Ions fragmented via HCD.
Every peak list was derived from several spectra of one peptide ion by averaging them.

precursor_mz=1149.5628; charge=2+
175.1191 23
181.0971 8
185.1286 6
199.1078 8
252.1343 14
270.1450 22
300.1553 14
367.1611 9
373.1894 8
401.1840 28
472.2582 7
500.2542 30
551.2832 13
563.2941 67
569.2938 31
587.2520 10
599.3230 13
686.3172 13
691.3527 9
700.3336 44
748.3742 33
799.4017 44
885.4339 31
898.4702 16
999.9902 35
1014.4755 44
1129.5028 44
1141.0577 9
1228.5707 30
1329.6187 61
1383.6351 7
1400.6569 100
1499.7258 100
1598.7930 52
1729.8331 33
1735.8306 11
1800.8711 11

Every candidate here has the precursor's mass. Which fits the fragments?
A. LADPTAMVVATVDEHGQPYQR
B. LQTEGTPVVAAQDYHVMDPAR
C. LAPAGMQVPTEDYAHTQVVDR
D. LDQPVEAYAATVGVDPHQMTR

The peptide is LADPTAMVVATVDEHGQPYQR (A). In terms of matched b and y ions, the counts are 22 for A, 3 for B, 2 for C and 1 for D.

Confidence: confident, 99%
Interpreted peaks:
m/z 175.1191: y1
m/z 181.0971: internal-PT-H2O
m/z 185.1286: b2
m/z 199.1078: internal-PT
m/z 252.1343: internal-PTA-H2O
m/z 270.1450: internal-PTA
m/z 300.1553: b3
m/z 401.1840: internal-PTAM
m/z 500.2542: internal-PTAMV
m/z 551.2832: b6-H2O
m/z 563.2941: y4
m/z 569.2938: b6
m/z 599.3230: internal-PTAMVV
m/z 691.3527: y5
m/z 700.3336: b7
m/z 748.3742: y6
m/z 799.4017: b8
m/z 885.4339: y7
m/z 898.4702: b9
m/z 999.9902: y18²⁺
m/z 1014.4755: y8
m/z 1129.5028: y9
m/z 1141.0577: precursor-NH3²⁺
m/z 1228.5707: y10
m/z 1329.6187: y11
m/z 1383.6351: y12-NH3
m/z 1400.6569: y12
m/z 1499.7258: y13
m/z 1598.7930: y14
m/z 1729.8331: y15
m/z 1735.8306: b17
m/z 1800.8711: y16